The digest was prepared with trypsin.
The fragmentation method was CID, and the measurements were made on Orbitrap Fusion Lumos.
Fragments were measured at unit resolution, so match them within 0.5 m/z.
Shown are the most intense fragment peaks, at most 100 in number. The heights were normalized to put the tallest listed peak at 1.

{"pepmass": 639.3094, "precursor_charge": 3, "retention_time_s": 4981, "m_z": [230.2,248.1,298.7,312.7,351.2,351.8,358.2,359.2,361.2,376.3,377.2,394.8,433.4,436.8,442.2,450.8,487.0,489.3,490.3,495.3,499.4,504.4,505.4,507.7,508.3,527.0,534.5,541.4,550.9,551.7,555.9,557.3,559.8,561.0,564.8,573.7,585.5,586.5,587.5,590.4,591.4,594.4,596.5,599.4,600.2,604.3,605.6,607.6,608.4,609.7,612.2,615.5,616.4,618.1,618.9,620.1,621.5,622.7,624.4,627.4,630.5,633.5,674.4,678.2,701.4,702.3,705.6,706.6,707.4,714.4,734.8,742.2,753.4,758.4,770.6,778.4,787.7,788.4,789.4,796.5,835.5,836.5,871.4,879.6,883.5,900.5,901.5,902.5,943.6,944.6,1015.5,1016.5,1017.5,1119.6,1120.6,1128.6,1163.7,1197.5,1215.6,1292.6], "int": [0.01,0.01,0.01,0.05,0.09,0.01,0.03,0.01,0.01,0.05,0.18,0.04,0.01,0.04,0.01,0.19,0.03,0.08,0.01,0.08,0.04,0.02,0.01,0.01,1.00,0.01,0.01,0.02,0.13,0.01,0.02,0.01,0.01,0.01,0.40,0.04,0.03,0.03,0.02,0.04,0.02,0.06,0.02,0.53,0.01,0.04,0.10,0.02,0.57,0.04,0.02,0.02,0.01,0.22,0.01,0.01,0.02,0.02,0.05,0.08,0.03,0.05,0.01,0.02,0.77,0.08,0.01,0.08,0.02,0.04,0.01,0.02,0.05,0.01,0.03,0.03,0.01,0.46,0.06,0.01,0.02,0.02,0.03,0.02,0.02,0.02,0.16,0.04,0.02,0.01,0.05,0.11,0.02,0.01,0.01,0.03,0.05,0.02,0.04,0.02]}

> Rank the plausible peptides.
{"[TMT6plex]-QHEEFDLSPDQWR": "99%"}

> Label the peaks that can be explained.
  312.7 b3 2+
  351.2 y5 2+
  358.2 b1
  377.2 b4 2+
  394.8 y6 2+
  450.8 b5 2+
  489.3 y3
  490.3 y3 M+1
  495.3 b2
  508.3 b6 2+
  564.8 b7 2+
  599.4 b8-H2O 2+
  604.3 y4
  608.4 b8 2+
  624.4 b3
  701.4 y5
  702.3 y5 M+1
  714.4 b10 2+
  753.4 b4
  778.4 b11 2+
  788.4 y6
  789.4 y6 M+1
  871.4 b12 2+
  901.5 y7
  902.5 y7 M+1
  1015.5 b6
  1016.5 y8
  1017.5 y8 M+1
  1128.6 b7
  1163.7 y9
  1215.6 b8

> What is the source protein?
Telomerase-binding protein EST1A (SMG6, Q86US8), residues 824 to 836.

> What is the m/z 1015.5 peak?
That peak, m/z 1015.5, is b6: the first 6 residues (QHEEFD), charge 1+.